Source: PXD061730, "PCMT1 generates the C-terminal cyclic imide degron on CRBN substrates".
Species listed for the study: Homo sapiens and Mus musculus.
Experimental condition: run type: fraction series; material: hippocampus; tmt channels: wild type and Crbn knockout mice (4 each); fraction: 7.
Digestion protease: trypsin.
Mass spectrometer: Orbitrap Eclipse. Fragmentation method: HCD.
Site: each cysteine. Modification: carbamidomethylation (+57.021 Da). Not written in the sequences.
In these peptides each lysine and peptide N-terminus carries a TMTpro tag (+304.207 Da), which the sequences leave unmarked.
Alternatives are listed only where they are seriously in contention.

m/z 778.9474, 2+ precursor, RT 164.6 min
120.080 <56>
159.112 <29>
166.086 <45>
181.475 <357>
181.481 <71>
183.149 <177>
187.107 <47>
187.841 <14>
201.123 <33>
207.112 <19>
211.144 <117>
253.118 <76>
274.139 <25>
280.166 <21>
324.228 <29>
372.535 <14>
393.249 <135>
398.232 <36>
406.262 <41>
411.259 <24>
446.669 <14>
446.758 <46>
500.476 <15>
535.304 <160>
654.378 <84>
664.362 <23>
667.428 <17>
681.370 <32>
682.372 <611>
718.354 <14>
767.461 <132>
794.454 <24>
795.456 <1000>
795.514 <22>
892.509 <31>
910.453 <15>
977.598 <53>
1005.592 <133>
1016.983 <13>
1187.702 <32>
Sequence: TEFLPLLSVSF, 0.99
Intensity explained: 77%; Cleavages seen: 8 of 10; Measured neutral mass: 1555.880 Da; Specificity: one end was not made by the enzyme; Residues whose order the peaks leave open: L7-V9
Assignments:
120.080 <56> Imm-F
159.112 <29> internal SV-CO
166.086 <45> y1
181.475 <357> ?
181.481 <71> ?
183.149 <177> internal LP-CO
187.107 <47> internal SV
187.841 <14> ?
201.123 <33> internal LS
207.112 <19> ?
211.144 <117> internal LP
253.118 <76> y2
274.139 <25> internal SVS
280.166 <21> ?
324.228 <29> internal LPL
372.535 <14> ?
393.249 <135> ?
398.232 <36> ?
406.262 <41> b1
411.259 <24> internal PLLS
446.669 <14> ?
446.758 <46> ?
500.476 <15> ?
535.304 <160> b2
654.378 <84> a3
664.362 <23> b3-H2O
667.428 <17> ?
681.370 <32> ?
682.372 <611> b3
718.354 <14> ?
767.461 <132> a4
794.454 <24> ?
795.456 <1000> b4
795.514 <22> ?
892.509 <31> b5
910.453 <15> ?
977.598 <53> a6
1005.592 <133> b6
1016.983 <13> ?
1187.702 <32> b8-H2O